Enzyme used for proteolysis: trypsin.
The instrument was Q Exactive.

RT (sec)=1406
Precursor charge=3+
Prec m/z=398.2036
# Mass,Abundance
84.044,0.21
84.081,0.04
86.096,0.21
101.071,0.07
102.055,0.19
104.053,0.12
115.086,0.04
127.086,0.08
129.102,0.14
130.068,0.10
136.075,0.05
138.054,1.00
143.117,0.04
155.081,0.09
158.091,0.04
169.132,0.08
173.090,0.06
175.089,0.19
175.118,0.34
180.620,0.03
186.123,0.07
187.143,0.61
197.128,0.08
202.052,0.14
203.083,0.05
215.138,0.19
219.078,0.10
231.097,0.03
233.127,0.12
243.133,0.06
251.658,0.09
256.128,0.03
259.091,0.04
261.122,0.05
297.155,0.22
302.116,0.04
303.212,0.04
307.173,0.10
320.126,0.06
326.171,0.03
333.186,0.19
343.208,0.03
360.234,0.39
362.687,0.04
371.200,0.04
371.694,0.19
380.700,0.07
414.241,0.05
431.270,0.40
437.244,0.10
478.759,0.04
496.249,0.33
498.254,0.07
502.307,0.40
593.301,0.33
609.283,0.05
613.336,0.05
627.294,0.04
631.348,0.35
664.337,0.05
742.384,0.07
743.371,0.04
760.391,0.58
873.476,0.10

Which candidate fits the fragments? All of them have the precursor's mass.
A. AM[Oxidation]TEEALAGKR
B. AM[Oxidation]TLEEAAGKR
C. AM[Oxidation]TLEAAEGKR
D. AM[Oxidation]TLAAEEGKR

Option B: AM[Oxidation]TLEEAAGKR.

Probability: 0.99
Peak assignments:
immonium E-H2O	84.044
immonium K-NH3	84.081
immonium L/I	86.096
immonium E	102.055
immonium M	104.053
b2-CH4SO	155.081
y1-NH3	158.091
y1	175.118
y3(2+)	180.620
int GK	186.123
int TL-CO	187.143
int TL-H2O	197.128
int TL	215.138
b2	219.078
int EE-CO	231.097
int LE	243.133
y5(2+)	251.658
b3-CH4SO	256.128
int EE	259.091
b3-H2O	302.116
y2	303.212
y6-H2O(2+)	307.173
b3	320.126
y3-NH3	343.208
y3	360.234
y7-H2O(2+)	371.694
y7(2+)	380.700
y4-NH3	414.241
y4	431.270
y8(2+)	437.244
y9-H2O(2+)	478.759
b5-CH4SO	498.254
y5	502.307
y6-H2O	613.336
b6-CH4SO	627.294
y6	631.348
y7-H2O	742.384
y7-NH3	743.371
y7	760.391
y8	873.476